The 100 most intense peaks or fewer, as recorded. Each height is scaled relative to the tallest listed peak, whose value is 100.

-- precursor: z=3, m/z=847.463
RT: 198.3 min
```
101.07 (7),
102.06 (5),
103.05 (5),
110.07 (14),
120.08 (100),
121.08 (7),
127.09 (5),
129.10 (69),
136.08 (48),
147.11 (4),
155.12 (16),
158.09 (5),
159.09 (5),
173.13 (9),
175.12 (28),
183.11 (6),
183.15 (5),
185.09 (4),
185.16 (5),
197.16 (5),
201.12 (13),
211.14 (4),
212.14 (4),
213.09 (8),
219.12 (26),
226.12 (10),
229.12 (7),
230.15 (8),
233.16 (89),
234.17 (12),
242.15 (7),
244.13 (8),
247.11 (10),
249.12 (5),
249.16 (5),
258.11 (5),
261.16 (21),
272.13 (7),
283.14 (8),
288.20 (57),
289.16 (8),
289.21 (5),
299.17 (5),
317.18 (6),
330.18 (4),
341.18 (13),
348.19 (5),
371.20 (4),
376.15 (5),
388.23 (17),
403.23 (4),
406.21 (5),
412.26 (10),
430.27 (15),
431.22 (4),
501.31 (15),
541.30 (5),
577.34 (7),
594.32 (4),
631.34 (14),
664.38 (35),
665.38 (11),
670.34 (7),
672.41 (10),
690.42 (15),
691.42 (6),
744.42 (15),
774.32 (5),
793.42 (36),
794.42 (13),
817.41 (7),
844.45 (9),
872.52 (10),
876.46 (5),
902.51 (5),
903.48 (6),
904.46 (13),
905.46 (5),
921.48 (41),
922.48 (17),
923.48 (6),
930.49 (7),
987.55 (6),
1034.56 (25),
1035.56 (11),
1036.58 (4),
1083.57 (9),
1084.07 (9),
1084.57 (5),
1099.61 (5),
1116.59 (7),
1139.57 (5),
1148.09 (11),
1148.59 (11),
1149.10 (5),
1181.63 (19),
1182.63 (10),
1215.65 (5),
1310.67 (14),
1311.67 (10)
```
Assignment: FISTKLPDKTVEFLQEYIVNR
ID confidence: 99%
Modifications: none
Molecular formula: C118H186N28O34
Monoisotopic mass: 2539.3686 Da
Intensity explained: 65%
Source protein: A-kinase anchor protein 8 (AKAP8, O43823)
Protein positions: 420-440
Protein's organism: Homo sapiens
Labelled peaks:
y1 175.12
y2 289.16
y3 388.23
y4 501.31
y5 664.38
y6 793.42
y7 921.48
y8 1034.56
y9 1181.63
y10 1310.67
b2 261.16
b3 348.19
b5 577.34
b6 690.42
y1-NH3 158.09
y2-NH3 272.13
y7-NH3 904.46
b3-H2O 330.18
b6-H2O 672.41
b16-NH3++ 930.49
a2 233.16
internal IS-CO 173.13
internal IS-H2O 183.11
internal LP-CO 183.15
internal PD-CO 185.09
internal IS 201.12
internal LP 211.14
internal TK-H2O 212.14
internal PD 213.09
internal VE 229.12
internal TK 230.15
internal LQ 242.15
internal DK 244.13
internal QE 258.11
internal STK-H2O 299.17
internal STK 317.18
internal PDK 341.18
internal ISTK 430.27
internal PDKTV 541.30
internal PDKTVE 670.34
imm Q 101.07
imm E 102.06
imm F 120.08
imm Y 136.08
imm F iso1 121.08
a2 iso1 234.17
y5 iso1 665.38
b6 iso1 691.42
y6 iso1 794.42
y7-NH3 iso1 905.46
y7 iso1 922.48
y7 iso2 923.48
y8 iso1 1035.56
y8 iso2 1036.58
y9 iso1 1182.63
y10 iso1 1311.67

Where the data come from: Source species: Homo sapiens. Conditions of this sample: material: fibroblast cells; treatment: interleukin 1-beta; extract: nuclear protein fraction; method: data-dependent LC-MS/MS, Q Exactive, label-free. enzyme=trypsin. Fragmentation was carried out by HCD.